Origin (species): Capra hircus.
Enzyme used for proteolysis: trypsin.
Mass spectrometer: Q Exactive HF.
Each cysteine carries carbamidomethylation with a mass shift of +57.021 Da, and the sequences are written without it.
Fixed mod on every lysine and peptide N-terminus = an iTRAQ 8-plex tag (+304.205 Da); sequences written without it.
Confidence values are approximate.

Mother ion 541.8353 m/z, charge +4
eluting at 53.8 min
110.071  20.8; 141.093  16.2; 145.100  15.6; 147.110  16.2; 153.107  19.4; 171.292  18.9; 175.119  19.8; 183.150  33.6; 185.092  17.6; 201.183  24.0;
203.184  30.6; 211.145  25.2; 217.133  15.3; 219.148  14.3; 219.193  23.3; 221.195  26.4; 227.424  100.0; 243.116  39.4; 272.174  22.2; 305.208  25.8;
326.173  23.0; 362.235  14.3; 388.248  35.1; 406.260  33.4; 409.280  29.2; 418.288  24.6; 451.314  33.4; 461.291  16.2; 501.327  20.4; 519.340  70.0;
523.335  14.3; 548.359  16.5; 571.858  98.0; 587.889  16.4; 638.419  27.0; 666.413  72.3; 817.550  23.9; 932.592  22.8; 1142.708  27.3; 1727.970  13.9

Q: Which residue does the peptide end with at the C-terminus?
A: R, that is, arginine.

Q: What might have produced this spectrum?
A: TLFVSGLPLDIKPR
Confidence: 99%

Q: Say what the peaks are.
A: 175.119 [y1+]; 272.174 [y2+]; 817.550 [y4+]; 409.280 [y4++]; 932.592 [y5+]; 523.335 [y6++]; 1142.708 [y7+]; 571.858 [y7++]; 406.260 [b1+]; 519.340 [b2+]; 666.413 [b3+]; 501.327 [b2-H2O+]; 638.419 [a3+]; 183.150 [internal LP-CO]; 211.145 [internal LP]; 326.173 [internal PLD]

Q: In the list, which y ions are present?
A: y1, y2, y4, y5, y6 and y7.

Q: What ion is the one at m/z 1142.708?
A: m/z 1142.708: y7+, the last 7 residues (PLDIKPR), charge 1+.

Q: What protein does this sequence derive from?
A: RRM domain-containing protein (A0A8C2R141), residues 395 to 408 (other genes whose proteins hold it: 7).